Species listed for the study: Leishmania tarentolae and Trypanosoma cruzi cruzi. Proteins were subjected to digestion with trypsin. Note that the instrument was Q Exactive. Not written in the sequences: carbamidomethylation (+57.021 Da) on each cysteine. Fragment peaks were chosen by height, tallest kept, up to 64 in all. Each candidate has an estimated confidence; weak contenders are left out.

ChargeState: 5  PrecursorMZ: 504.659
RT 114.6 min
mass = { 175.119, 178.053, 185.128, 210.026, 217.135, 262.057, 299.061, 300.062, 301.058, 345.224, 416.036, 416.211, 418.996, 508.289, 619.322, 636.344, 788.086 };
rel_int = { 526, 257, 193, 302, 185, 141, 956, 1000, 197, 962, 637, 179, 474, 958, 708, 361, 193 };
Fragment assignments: y1+ +R 175.119, y3+ +GL 345.224, y4+ +Y 508.289, y5+ +Q 636.344, b2+ +AL 185.128, y5-NH3+ 619.322
Putative peptide: ALLHATHLYHDAHANFAQYGLR
Est. probability: 60%
Measured neutral mass: 2518.259 Da